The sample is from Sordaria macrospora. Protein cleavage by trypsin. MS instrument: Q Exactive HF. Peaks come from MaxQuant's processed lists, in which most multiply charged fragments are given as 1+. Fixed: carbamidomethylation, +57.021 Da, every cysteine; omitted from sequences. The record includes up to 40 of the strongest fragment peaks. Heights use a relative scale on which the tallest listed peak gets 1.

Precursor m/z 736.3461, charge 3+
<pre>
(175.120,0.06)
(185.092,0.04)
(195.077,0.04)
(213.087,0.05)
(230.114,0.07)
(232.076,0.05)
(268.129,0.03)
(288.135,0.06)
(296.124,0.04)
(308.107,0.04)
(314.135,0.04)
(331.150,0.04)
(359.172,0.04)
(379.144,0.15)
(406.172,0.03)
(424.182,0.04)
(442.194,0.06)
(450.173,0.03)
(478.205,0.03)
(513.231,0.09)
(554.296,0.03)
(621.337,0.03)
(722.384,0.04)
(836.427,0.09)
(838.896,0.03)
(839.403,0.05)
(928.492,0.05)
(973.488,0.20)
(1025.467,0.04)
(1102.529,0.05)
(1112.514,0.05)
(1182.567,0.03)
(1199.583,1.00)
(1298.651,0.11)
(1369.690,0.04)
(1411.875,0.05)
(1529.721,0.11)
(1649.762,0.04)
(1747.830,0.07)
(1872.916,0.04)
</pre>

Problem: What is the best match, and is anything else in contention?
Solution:
* ETTQAFCAVPEHNTFLADR | near certain

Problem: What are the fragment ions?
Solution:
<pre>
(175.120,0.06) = y1
(185.092,0.04) = ?
(195.077,0.04) = ?
(213.087,0.05) = b2-H2O
(230.114,0.07) = TQ internal
(232.076,0.05) = CA internal
(268.129,0.03) = ?
(288.135,0.06) = ?
(296.124,0.04) = ?
(308.107,0.04) = FC internal
(314.135,0.04) = b3-H2O
(331.150,0.04) = ?
(359.172,0.04) = ?
(379.144,0.15) = AFC internal
(406.172,0.03) = ?
(424.182,0.04) = ?
(442.194,0.06) = b4-H2O
(450.173,0.03) = ?
(478.205,0.03) = PEHN internal
(513.231,0.09) = b5-H2O
(554.296,0.03) = ?
(621.337,0.03) = y5
(722.384,0.04) = y6
(836.427,0.09) = y7
(838.896,0.03) = y14(2+)
(839.403,0.05) = y14(2+) M+1
(928.492,0.05) = ?
(973.488,0.20) = y8
(1025.467,0.04) = ?
(1102.529,0.05) = y9
(1112.514,0.05) = ?
(1182.567,0.03) = y10-NH3
(1199.583,1.00) = y10
(1298.651,0.11) = y11
(1369.690,0.04) = y12
(1411.875,0.05) = ?
(1529.721,0.11) = y13
(1649.762,0.04) = ?
(1747.830,0.07) = y15
(1872.916,0.04) = ?
</pre>